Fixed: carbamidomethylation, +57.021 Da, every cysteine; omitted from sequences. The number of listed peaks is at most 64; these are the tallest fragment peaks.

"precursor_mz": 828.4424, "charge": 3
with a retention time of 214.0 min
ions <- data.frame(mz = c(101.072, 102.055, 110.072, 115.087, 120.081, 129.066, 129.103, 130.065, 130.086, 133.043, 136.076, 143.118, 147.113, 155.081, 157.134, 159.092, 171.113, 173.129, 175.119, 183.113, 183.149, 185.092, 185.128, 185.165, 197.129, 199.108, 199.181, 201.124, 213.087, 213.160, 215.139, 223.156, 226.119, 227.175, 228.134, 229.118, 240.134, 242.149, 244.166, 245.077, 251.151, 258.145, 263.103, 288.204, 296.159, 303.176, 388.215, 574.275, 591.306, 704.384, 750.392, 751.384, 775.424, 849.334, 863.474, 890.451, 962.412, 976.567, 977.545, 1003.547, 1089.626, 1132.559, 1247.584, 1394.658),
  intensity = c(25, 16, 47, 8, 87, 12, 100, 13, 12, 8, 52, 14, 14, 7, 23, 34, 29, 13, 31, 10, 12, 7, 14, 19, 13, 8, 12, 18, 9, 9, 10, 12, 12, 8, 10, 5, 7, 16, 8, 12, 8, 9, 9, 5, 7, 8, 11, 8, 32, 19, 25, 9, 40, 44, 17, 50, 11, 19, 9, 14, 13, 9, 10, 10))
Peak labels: 175.119 y1 +R; 303.176 y2 +Q; 591.306 y4 +CK; 296.159 y4^2+; 704.384 y5 +I; 775.424 y6 +A; 388.215 y6^2+; 890.451 y7 +D; 1003.547 y8 +I; 1132.559 y9 +E; 1247.584 y10 +D; 1394.658 y11 +F; 171.113 b2 +LG; 242.149 b3 +A; 750.392 b8; 863.474 b9 +I; 976.567 b10 +I; 1089.626 b11 +I; 574.275 y4-17; 143.118 a2; 129.066 int GA; 157.134 int AI-28; 185.128 int AI; 199.181 int II-28; 201.124 int ID-28; 223.156 int LH-28; 227.175 int II; 229.118 int ID; 240.134 int SGL-18; 245.077 int DE; 251.151 int LH; 258.145 int SGL; 263.103 int FD; 101.072 immonium Q; 102.055 immonium E; 110.072 immonium H; 120.081 immonium F; 133.043 immonium C(cam)
Top hit: LGANSGLHIIIFDEIDAICKQR, firm
Chemical formula: C109H179N31O33S
Protein match: Vesicle-fusing ATPase (NSF, P46459)
Organism: Homo sapiens
Stretches of unproven order: L1-G2, N4-H8, C19-K20

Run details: Taxon: Homo sapiens. Sample conditions: material: peripheral blood mononuclear cells; treatment: untreated control; extract: cytoplasmic proteins; method: LC-MS/MS, Q Exactive. Peptides were produced with trypsin as the protease. Tandem mass spectra were obtained by HCD.